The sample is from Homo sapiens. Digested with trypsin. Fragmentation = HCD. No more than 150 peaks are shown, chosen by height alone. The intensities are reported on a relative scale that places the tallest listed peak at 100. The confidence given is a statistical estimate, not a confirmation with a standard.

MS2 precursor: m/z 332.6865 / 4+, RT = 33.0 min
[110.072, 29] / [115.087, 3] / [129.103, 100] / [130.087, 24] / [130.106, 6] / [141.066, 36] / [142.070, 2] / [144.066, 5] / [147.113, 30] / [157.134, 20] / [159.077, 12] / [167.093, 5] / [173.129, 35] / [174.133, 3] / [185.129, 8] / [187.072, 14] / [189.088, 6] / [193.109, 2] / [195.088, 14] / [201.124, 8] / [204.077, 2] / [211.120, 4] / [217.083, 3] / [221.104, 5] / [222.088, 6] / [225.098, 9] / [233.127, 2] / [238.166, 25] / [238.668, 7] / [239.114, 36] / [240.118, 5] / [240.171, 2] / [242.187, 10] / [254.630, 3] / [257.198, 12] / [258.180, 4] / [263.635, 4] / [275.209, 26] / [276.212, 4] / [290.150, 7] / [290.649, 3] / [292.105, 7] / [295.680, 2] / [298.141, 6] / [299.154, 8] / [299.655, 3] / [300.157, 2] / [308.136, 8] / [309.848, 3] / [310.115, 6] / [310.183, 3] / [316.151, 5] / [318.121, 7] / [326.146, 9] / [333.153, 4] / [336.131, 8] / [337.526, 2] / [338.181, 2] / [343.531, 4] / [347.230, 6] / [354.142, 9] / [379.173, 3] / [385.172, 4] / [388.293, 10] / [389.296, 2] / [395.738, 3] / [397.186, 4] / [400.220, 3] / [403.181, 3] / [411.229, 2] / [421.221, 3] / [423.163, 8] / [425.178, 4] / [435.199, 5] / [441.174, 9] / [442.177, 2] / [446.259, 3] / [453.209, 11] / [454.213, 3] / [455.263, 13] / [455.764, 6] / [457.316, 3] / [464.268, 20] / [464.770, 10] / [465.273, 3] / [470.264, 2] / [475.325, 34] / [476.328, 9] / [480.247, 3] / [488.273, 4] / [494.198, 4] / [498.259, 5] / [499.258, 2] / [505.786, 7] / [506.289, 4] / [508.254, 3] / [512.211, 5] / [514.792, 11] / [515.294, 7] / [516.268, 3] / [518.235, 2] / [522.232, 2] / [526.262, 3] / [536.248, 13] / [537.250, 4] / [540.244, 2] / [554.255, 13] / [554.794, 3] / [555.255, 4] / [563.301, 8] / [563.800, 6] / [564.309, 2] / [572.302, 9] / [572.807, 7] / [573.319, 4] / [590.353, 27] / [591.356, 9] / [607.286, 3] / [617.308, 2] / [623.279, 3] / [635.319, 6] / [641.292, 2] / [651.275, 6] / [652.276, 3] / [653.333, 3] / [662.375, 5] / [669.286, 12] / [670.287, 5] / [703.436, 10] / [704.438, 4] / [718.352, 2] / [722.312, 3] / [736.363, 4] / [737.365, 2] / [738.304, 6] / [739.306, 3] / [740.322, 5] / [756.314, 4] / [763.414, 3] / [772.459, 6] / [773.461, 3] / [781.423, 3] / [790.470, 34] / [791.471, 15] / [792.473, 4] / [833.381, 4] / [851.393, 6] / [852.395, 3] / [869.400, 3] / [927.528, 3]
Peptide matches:
1) LADTHSLDSLKK	99%
PTMs: none
Chemical formula: C57H98N16O20
Calculated mass: 1326.7143 Da
Backbone bonds with an ion: 10 of 11
Source protein: Kelch-like protein 6 (KLHL6, Q8WZ60)
Position in protein: 180-191
Taxon: Homo sapiens
Neutral mass: 1326.717 Da
Peaks accounted for: y1-H2O 129.103, y4 475.325, y7 790.470, y1 147.113, H immonium 110.072, y5 590.353, y2 275.209, y4^2 238.166, y1-NH3 130.087, y8^2 464.268, a2 157.134, y7 13C 791.471, y8-H2O^2 455.263, y2-H2O 257.198, internal HSLD 453.209, y9^2 514.792, y8^2 13C 464.770, y3 388.293, y6 703.436, internal DTH 354.142, internal DTHS 441.174, y4 13C 476.328, y10^2 572.302, y5 13C 591.356, internal THS 326.146, internal DTH-H2O 336.131, b2 185.129, y10-H2O^2 563.301, internal THS-H2O 308.136, y10^2 13C 572.807, y9^2 13C 515.294, y9-H2O^2 505.786, y4^2 13C 238.668, y8-H2O^2 13C 455.764, y1-H2O 13C 130.106, y10-H2O^2 13C 563.800, y7-H2O 772.459, internal SLD-H2O 298.141, internal SLD 316.151, y7 13C2 792.473, y6 13C 704.438, y2-NH3 258.180, y9-H2O^2 13C 506.289, internal ADTH 425.178, y2 13C 276.212, y9^3 343.531, y7^2 395.738, internal SLDS 403.181, y8^2 13C2 465.273, y8^3 309.848, internal HSLD 13C 454.213, b6-H2O 607.286, y7-H2O 13C 773.461, y4-H2O 457.316, y8^3 13C 310.183, y8 927.528, y3 13C 389.296, y5^2 295.680, internal DTHS 13C 442.177, internal HSL 338.181